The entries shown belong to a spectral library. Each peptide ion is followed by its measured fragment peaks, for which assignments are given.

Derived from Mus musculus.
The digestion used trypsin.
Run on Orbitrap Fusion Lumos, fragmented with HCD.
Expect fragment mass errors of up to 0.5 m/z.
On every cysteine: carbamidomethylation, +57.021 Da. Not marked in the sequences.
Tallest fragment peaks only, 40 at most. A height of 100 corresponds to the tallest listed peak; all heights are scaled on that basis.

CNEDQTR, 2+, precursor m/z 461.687
- 129.11 | 9
- 133.03 | 21 = a1
- 149.06 | 14
- 175.14 | 13 = y1
- 184.01 | 5
- 230.06 | 11
- 258.05 | 7 = b2-17
- 275.01 | 8 = b2
- 276.16 | 12 = y2
- 335.02 | 6
- 340.98 | 62
- 358.97 | 71
- 367.39 | 12
- 385.39 | 5
- 387.22 | 10 = y3-17 or b3-17
- 400.18 | 8
- 401.12 | 7
- 402.22 | 5
- 404.13 | 16 = b3 or y3
- 404.96 | 8
- 409.19 | 5
- 412.46 | 7
- 413.39 | 6
- 414.75 | 5
- 418.10 | 7
- 429.13 | 100
- 430.07 | 8
- 443.16 | 9
- 444.20 | 15
- 445.09 | 14
- 452.43 | 9
- 453.23 | 16
- 519.21 | 12 = y4
- 586.29 | 7
- 630.22 | 5
- 648.21 | 24 = y5
- 649.25 | 6 = y5 iso1
- 745.30 | 7 = y6-17
- 762.26 | 12 = y6
- 773.24 | 6
Estimated confidence: high, 99%